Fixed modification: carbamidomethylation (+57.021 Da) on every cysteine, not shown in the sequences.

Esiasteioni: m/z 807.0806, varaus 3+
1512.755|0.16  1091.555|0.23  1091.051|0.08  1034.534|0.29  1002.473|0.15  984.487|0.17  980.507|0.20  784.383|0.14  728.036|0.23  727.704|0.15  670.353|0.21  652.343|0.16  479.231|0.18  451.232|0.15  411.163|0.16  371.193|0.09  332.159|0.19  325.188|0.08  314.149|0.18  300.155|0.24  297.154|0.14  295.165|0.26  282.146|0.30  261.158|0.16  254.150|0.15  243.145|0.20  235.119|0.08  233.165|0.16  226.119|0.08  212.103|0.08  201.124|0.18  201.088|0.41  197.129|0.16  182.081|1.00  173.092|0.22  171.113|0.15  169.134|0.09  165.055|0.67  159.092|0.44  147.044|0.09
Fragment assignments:
| m/z | ion |
|---|---|
| 173.092 | a2 |
| 182.081 | y1 |
| 201.088 | b2 |
| 254.150 | int GPV |
| 282.146 | b3-H2O |
| 295.165 | y2 |
| 300.155 | b3 |
| 314.149 | int PSF-H2O |
| 332.159 | int PSF |
| 371.193 | b4 |
| 411.163 | int DASH |
| 479.231 | int PSFF |
| 652.343 | b7-H2O |
| 670.353 | b7 |
| 980.507 | b20-H2O++ |
Putative peptide: EAVANKGPVSVAIDASHPSFFLY
Confidence: fairly confident
Molecular formula: C112H167N27O33
Matched intensity: 47%
Backbone bonds with an ion: 6 of 22
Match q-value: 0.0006
Precursor neutral mass: 2418.220 Da
Order not shown by the fragments: E1-A2, N5-G7, P8-F21

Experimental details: The sample was prepared from Equus caballus. The study examines systemic proteome changes in early equine pregnancy by comparing blood plasma from pregnant and non-pregnant Thoroughbred mares at day 14 after ovulation. Plasma results were aligned with proteomes of uterine fluid (histotroph) and conceptus yolk sac fluid from 14-day pregnant mares. The protease here was trypsin. Which fragmentation method? HCD.